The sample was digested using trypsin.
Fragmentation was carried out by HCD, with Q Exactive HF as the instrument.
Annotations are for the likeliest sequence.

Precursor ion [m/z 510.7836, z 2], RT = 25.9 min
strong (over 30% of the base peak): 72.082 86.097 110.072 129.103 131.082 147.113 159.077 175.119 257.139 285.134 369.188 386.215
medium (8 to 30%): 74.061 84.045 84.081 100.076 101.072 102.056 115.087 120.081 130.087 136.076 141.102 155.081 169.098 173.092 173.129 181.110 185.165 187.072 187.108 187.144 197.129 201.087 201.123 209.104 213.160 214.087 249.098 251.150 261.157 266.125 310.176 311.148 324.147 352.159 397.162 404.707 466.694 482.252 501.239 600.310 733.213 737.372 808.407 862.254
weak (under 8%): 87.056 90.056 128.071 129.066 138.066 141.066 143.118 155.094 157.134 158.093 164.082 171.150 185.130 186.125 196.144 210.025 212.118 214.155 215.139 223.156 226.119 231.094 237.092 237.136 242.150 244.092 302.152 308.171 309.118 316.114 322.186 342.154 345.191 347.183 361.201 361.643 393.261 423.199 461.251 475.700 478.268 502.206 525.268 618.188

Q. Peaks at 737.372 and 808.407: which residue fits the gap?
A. Between the peaks lies a gap of 71.035, matching alanine (A), for which the residue mass is 71.037.

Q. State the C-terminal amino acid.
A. Arginine, written R.

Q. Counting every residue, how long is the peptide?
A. 9 residues long.

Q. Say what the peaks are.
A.
110.072 → imm H
386.215 → y3
86.097 → imm L/I
72.082 → imm V
369.188 → y6++
175.119 → y1
185.165 → a2
600.310 → y5
404.707 → y7++
213.160 → b2
808.407 → y7
501.239 → y4
737.372 → y6
352.159 → int. HVD
461.251 → y8++
87.056 → imm N
423.199 → int. AHVD
158.093 → y1-NH3
308.171 → int. AHV
322.186 → int. LAH

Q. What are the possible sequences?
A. VLAHVDPNR (very high, 99%)

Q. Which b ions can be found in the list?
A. b2.

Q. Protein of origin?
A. Alpha-actinin, sarcomeric (atn-1, Q23158, Caenorhabditis elegans), residues 826 to 834.